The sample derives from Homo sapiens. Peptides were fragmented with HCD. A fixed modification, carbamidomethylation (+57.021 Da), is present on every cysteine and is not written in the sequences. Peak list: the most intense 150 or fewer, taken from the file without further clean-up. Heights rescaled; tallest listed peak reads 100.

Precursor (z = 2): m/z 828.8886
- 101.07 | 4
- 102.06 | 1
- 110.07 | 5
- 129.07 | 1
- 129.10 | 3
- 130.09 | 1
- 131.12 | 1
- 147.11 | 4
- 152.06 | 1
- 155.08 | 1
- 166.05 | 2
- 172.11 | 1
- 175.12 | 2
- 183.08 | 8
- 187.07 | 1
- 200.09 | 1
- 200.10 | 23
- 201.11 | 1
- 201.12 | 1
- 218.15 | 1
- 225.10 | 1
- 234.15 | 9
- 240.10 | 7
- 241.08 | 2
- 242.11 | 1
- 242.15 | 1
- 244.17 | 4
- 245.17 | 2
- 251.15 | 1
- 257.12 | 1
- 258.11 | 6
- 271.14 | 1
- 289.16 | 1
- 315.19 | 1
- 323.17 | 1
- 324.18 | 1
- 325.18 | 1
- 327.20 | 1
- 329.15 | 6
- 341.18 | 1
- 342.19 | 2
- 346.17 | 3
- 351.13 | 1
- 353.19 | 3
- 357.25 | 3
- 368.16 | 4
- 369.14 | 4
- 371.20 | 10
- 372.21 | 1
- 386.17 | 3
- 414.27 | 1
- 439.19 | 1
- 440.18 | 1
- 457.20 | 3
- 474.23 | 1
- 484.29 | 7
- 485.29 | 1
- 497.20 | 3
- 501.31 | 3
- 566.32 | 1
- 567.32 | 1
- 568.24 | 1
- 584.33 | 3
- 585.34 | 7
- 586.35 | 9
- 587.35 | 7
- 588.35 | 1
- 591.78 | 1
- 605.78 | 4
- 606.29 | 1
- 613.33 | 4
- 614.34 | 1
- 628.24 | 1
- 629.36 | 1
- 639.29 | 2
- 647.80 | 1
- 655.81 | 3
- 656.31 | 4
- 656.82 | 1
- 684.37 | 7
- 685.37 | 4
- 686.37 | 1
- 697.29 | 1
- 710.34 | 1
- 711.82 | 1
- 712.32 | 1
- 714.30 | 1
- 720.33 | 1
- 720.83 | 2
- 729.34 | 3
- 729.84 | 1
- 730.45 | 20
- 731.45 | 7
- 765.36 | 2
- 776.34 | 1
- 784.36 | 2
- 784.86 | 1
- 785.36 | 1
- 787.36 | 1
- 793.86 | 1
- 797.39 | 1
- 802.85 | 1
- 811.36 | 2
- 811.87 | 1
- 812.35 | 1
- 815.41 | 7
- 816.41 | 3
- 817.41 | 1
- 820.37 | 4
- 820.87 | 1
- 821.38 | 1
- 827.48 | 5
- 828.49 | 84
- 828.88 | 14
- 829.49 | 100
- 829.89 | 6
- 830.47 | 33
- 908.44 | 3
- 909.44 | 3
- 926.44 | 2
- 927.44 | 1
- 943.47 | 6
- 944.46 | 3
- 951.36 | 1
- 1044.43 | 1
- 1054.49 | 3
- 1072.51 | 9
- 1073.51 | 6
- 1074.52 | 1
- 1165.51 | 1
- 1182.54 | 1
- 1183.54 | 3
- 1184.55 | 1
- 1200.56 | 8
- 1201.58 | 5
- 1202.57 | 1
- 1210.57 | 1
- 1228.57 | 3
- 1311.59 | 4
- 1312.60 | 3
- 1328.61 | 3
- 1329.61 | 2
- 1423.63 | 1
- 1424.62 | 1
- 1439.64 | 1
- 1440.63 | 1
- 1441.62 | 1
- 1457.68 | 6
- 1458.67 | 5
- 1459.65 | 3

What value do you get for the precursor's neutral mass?
Take the m/z, subtract 1.00728, multiply what remains by 2, and you get 1655.763 Da.

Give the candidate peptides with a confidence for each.
AQEQQQ(+0.98)QMAELHSK
Estimated confidence: 0.98

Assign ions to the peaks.
y1 at 147.11; y2 at 234.15; y3 at 371.20; y4 at 484.29; y5 at 613.33; y6 at 684.37; y7 at 815.41; y8 at 943.47; y9 at 1072.51; y10 at 1200.56; y11 at 1328.61; y12 at 1457.68; y12^2+ at 729.34; b2 at 200.10; b3 at 329.15; b4 at 457.20; b6 at 714.30; b9 at 1044.43; b12 at 1423.63; y1-H2O at 129.10; y1-NH3 at 130.09; y3-H2O at 353.19; y7-H2O at 797.39; y8-NH3 at 926.44; y9-H2O at 1054.49; y10-H2O at 1182.54; y10-NH3 at 1183.54; y10-H2O^2+ at 591.78; y11-NH3 at 1311.59; y11-H2O^2+ at 655.81; y11-NH3^2+ at 656.31; y12-H2O at 1439.64; y12-NH3 at 1440.63; y12-H2O^2+ at 720.33; y12-NH3^2+ at 720.83; y13-H2O^2+ at 784.36; b2-NH3 at 183.08; b4-H2O at 439.19; b4-NH3 at 440.18; b5-NH3 at 568.24; b6-NH3 at 697.29; a2 at 172.11; prec-NH3^2+ at 820.37; prec^2+ at 828.88; internal-HS at 225.10; internal-QE-H2O at 240.10; internal-LH at 251.15; internal-QQ at 257.12; internal-QE at 258.11; internal-QEQ-H2O at 368.16; internal-QEQ at 386.17; imm Q at 101.07; imm E at 102.06; imm H at 110.07; b2 M+1 at 201.11; y3 M+1 at 372.21; y4 M+1 at 485.29; y5 M+1 at 614.34; y6 M+1 at 685.37; y6 M+2 at 686.37; y12^2+ M+1 at 729.84; y13-H2O^2+ M+1 at 784.86; y13-H2O^2+ M+2 at 785.36; y7 M+1 at 816.41; y7 M+2 at 817.41; prec-NH3^2+ M+1 at 820.87; prec-NH3^2+ M+2 at 821.38; y8-NH3 M+1 at 927.44; y8 M+1 at 944.46; y9 M+1 at 1073.51; y10-NH3 M+1 at 1184.55; y11-NH3 M+1 at 1312.60; y11 M+1 at 1329.61; b12 M+1 at 1424.62; y12-NH3 M+1 at 1441.62